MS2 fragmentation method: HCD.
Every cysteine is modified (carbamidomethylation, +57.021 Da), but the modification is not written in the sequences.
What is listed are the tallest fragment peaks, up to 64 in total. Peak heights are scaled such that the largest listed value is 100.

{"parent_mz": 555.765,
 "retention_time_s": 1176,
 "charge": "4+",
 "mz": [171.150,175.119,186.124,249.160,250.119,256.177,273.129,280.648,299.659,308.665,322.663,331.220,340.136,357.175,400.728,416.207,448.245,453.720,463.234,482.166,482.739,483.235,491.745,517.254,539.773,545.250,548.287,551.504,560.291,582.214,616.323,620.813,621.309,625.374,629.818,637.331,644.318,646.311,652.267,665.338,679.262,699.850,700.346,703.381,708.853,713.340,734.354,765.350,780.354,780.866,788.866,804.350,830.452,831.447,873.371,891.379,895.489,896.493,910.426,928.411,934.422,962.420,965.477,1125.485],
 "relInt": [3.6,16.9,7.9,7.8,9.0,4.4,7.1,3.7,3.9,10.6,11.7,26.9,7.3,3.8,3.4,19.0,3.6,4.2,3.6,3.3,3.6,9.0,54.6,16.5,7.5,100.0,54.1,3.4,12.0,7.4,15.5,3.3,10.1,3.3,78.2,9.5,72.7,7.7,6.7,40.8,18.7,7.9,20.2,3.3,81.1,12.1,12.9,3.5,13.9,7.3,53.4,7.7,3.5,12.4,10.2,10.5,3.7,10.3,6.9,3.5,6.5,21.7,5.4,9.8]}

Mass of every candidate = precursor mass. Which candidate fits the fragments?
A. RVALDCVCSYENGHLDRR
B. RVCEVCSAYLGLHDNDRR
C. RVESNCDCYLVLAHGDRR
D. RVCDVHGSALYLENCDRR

B; RVCEVCSAYLGLHDNDRR. The b and y ion matches total 4 for A, 21 for B, 3 for C and 4 for D.

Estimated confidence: firm
Interpreted peaks: 175.119 is y1; 331.220 is y2; 560.291 is y4; 280.648 is y4^2; 463.234 is y7^2; 491.745 is y8^2; 548.287 is y9^2; 629.818 is y10^2; 665.338 is y11^2; 708.853 is y12^2; 788.866 is y13^2; 256.177 is b2; 416.207 is b3; 545.250 is b4; 273.129 is b4^2; 644.318 is b5; 322.663 is b5^2; 804.350 is b6; 891.379 is b7; 962.420 is b8; 1125.485 is b9; 482.739 is y8-H2O^2; 483.235 is y8-NH3^2; 539.773 is y9-NH3^2; 620.813 is y10-H2O^2; 621.309 is y10-NH3^2; 699.850 is y12-H2O^2; 700.346 is y12-NH3^2; 780.354 is y13-NH3^2; 873.371 is b7-H2O; 517.254 is a4; 616.323 is a5; 934.422 is a8; 551.504 is parent-NH3^4; 482.166 is internal HDND